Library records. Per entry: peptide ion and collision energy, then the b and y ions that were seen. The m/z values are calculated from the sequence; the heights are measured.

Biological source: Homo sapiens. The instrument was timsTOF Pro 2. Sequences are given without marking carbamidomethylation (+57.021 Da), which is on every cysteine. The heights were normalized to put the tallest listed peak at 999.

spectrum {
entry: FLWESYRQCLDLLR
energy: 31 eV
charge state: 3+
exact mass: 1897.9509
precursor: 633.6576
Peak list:
Mz:261.160, h:521, id:b2; Mz:401.287, h:456, id:y3; Mz:447.239, h:326, id:b3; Mz:516.314, h:348, id:y4; Mz:537.298, h:293, id:y8^2
Mz:618.830, h:239, id:y9^2; Mz:629.398, h:109, id:y5; Mz:662.346, h:510, id:y10^2; Mz:726.867, h:304, id:y11^2; Mz:819.906, h:999, id:y12^2
Mz:876.448, h:500, id:y13^2; Mz:917.487, h:239, id:y7
}

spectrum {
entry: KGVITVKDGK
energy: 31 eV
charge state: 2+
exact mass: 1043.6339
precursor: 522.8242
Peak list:
Mz:285.192, h:424, id:b3; Mz:319.161, h:424, id:y3; Mz:398.276, h:958, id:b4; Mz:447.256, h:506, id:y4; Mz:499.324, h:588, id:b5
Mz:546.325, h:150, id:y5; Mz:598.392, h:287, id:b6; Mz:647.372, h:999, id:y6; Mz:760.456, h:137, id:y7; Mz:841.514, h:493, id:b8
Mz:859.525, h:315, id:y8; Mz:898.536, h:301, id:b9; Mz:916.546, h:807, id:y9
}

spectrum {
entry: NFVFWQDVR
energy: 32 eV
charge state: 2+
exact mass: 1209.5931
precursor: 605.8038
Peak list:
Mz:262.119, h:131, id:b2; Mz:274.187, h:559, id:y2; Mz:361.187, h:939, id:b3; Mz:389.214, h:143, id:y3; Mz:517.273, h:844, id:y4
Mz:703.352, h:797, id:y5; Mz:850.421, h:999, id:y6; Mz:949.489, h:500, id:y7; Mz:1096.557, h:131, id:y8
}

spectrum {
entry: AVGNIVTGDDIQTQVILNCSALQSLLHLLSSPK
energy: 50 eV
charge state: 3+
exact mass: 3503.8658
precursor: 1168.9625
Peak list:
Mz:331.198, h:658, id:y3; Mz:342.177, h:646, id:b4; Mz:455.261, h:609, id:b5; Mz:531.314, h:134, id:y5; Mz:554.330, h:999, id:b6
Mz:655.377, h:512, id:b7; Mz:827.453, h:524, id:y15^2; Mz:894.541, h:122, id:y8; Mz:942.453, h:134, id:b10; Mz:997.559, h:317, id:y18^2
Mz:1094.657, h:280, id:y10; Mz:1225.675, h:378, id:y22^2; Mz:1335.799, h:122, id:y12; Mz:1339.731, h:171, id:y24^2; Mz:1397.244, h:426, id:y25^2
Mz:1425.755, h:524, id:y26^2; Mz:1476.279, h:122, id:y27^2; Mz:1511.770, h:244, id:b15; Mz:1525.813, h:463, id:y28^2; Mz:1667.887, h:268, id:y31^2
}

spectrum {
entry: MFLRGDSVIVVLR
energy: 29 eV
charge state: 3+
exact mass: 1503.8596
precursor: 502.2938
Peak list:
Mz:175.119, h:305, id:y1; Mz:279.116, h:80, id:b2; Mz:288.203, h:132, id:y2; Mz:387.271, h:546, id:y3; Mz:392.200, h:160, id:b3
Mz:486.340, h:999, id:y4; Mz:557.341, h:96, id:y10^2; Mz:599.424, h:618, id:y5; Mz:609.339, h:40, id:b11^2; Mz:613.883, h:261, id:y11^2
Mz:687.417, h:233, id:y12^2; Mz:698.492, h:201, id:y6; Mz:720.350, h:321, id:b6; Mz:807.382, h:313, id:b7; Mz:906.450, h:229, id:b8
Mz:957.573, h:60, id:y9; Mz:1019.534, h:52, id:b9; Mz:1118.603, h:136, id:b10
}

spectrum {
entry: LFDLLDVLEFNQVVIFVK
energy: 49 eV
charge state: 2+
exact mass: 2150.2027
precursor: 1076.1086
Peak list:
Mz:376.187, h:453, id:b3; Mz:393.250, h:133, id:y3; Mz:489.271, h:999, id:b4; Mz:506.334, h:413, id:y4; Mz:602.355, h:306, id:b5
Mz:605.402, h:320, id:y5; Mz:704.471, h:133, id:y6; Mz:717.382, h:506, id:b6; Mz:816.450, h:333, id:b7; Mz:832.529, h:280, id:y7
Mz:929.534, h:413, id:b8; Mz:946.572, h:306, id:y8; Mz:1222.683, h:146, id:y10; Mz:1335.767, h:226, id:y11; Mz:1434.836, h:506, id:y12
Mz:1549.862, h:133, id:y13
}

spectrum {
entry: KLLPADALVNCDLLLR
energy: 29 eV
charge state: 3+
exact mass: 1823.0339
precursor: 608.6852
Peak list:
Mz:288.203, h:215, id:y2; Mz:355.216, h:529, id:b7^2; Mz:355.270, h:470, id:b3; Mz:401.287, h:735, id:y3; Mz:411.758, h:646, id:b8^2
Mz:452.239, h:568, id:y7^2; Mz:514.371, h:127, id:y4; Mz:523.360, h:490, id:b5; Mz:629.398, h:245, id:y5; Mz:638.387, h:333, id:b6
Mz:709.424, h:500, id:b7; Mz:735.393, h:108, id:y13^2; Mz:789.429, h:215, id:y6; Mz:822.508, h:225, id:b8; Mz:903.472, h:999, id:y7
Mz:921.577, h:98, id:b9; Mz:1002.540, h:353, id:y8
}

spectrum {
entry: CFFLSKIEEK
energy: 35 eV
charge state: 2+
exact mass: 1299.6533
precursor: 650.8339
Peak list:
Mz:308.106, h:507, id:b2; Mz:405.198, h:228, id:y3; Mz:455.175, h:999, id:b3; Mz:518.282, h:287, id:y4; Mz:568.259, h:411, id:b4
Mz:646.377, h:176, id:y5; Mz:655.291, h:73, id:b5; Mz:733.409, h:433, id:y6; Mz:846.493, h:242, id:y7; Mz:896.470, h:441, id:b7
Mz:993.562, h:588, id:y8; Mz:1140.630, h:213, id:y9
}

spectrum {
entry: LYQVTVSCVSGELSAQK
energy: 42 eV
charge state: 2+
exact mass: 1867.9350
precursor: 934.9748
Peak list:
Mz:405.213, h:999, id:b3; Mz:433.241, h:158, id:y4; Mz:504.282, h:473, id:b4; Mz:546.325, h:443, id:y5; Mz:605.329, h:150, id:b5
Mz:675.367, h:308, id:y6; Mz:704.398, h:180, id:b6; Mz:732.389, h:330, id:y7; Mz:791.430, h:90, id:b7; Mz:819.421, h:526, id:y8
Mz:918.489, h:105, id:y9; Mz:1050.529, h:346, id:b9; Mz:1078.520, h:413, id:y10; Mz:1165.552, h:639, id:y11; Mz:1264.620, h:248, id:y12
Mz:1323.625, h:150, id:b12; Mz:1365.668, h:346, id:y13; Mz:1464.736, h:203, id:y14; Mz:1523.741, h:158, id:b14
}

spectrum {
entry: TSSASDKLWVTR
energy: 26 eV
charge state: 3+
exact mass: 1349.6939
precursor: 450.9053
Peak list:
Mz:375.235, h:109, id:y3; Mz:401.750, h:228, id:y6^2; Mz:459.264, h:554, id:y7^2; Mz:502.780, h:543, id:y8^2; Mz:538.298, h:999, id:y9^2
Mz:561.314, h:760, id:y4; Mz:581.814, h:825, id:y10^2; Mz:625.330, h:532, id:y11^2; Mz:674.398, h:521, id:y5; Mz:802.493, h:109, id:y6
Mz:1004.552, h:456, id:y8
}

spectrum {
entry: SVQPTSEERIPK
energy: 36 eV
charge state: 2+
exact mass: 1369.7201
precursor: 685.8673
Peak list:
Mz:244.166, h:290, id:y2; Mz:315.166, h:397, id:b3; Mz:357.250, h:65, id:y3; Mz:513.351, h:163, id:y4; Mz:642.393, h:261, id:y5
Mz:771.436, h:182, id:y6; Mz:858.384, h:243, id:b8; Mz:858.468, h:280, id:y7; Mz:959.516, h:247, id:y8; Mz:1014.485, h:126, id:b9
Mz:1056.568, h:999, id:y9; Mz:1127.569, h:47, id:b10; Mz:1184.627, h:233, id:y10
}

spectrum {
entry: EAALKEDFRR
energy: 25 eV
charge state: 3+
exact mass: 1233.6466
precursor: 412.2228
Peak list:
Mz:201.087, h:494, id:b2; Mz:239.648, h:448, id:y3^2; Mz:257.155, h:448, id:b5^2; Mz:361.683, h:468, id:y5^2; Mz:425.730, h:614, id:y6^2
Mz:478.288, h:286, id:y3; Mz:482.272, h:442, id:y7^2; Mz:517.791, h:999, id:y8^2; Mz:553.309, h:135, id:y9^2; Mz:593.315, h:125, id:y4
Mz:850.453, h:130, id:y6
}